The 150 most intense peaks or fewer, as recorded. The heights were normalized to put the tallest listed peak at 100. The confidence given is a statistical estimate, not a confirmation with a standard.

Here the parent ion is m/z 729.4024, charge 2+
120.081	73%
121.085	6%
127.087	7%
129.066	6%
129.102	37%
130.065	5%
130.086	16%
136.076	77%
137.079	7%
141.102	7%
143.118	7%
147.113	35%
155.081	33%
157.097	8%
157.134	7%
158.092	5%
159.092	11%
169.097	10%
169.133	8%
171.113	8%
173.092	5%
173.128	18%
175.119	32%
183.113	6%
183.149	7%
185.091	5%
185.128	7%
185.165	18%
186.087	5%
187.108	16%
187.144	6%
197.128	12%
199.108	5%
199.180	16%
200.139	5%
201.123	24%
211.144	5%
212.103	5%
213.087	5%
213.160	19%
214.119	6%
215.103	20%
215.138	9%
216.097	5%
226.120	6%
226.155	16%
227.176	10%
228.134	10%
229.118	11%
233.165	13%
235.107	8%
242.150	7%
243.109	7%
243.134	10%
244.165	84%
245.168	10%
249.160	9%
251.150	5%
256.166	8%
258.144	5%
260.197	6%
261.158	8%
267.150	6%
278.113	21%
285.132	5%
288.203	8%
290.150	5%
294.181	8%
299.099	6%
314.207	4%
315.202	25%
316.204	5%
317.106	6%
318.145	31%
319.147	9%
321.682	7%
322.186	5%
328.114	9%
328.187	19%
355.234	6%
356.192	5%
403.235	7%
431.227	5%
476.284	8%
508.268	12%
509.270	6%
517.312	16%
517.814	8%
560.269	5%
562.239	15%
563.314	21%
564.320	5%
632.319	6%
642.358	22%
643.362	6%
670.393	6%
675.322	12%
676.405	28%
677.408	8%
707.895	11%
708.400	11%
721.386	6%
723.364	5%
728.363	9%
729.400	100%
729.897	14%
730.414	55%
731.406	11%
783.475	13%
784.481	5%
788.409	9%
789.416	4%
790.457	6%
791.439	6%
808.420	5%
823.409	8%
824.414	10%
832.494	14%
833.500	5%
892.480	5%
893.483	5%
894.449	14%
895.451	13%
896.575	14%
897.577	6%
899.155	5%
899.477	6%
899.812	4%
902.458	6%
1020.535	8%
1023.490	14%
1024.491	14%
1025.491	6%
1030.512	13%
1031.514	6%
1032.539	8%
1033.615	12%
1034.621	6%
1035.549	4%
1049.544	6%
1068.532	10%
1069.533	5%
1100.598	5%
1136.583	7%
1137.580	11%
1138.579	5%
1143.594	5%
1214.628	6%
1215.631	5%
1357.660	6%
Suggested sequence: [Carbamyl]-AYFHLLNQIAPK
Confidence: 0.80
Lower-ranked matches: something else (confidence 0.20)
Fragment matches:
mz,ion
120.081,immonium F
121.085,immonium F iso1
129.102,y1-H2O
130.086,y1-NH3
136.076,immonium Y
137.079,immonium Y iso1
147.113,y1
226.155,y2-H2O
244.165,y2
245.168,y2 iso1
278.113,b2
315.202,y3
316.204,y3 iso1
356.192,int LNQ
517.312,y9^2
517.814,y9^2 iso1
562.239,b4
670.393,y6
675.322,b5
729.400,prec^2
729.897,prec^2 iso1
783.475,y7
784.481,y7 iso1
788.409,b6
789.416,b6 iso1
902.458,b7
1030.512,b8
1031.514,b8 iso1
1033.615,y9
1034.621,y9 iso1
1143.594,b9
1214.628,b10
1215.631,b10 iso1

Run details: The sample was obtained from Homo sapiens. Experimental condition: strain: SUM159; material: cancer cells; resistance: MZ1-resistant; extract: total proteome. Digest: trypsin. Spectra were acquired by HCD fragmentation.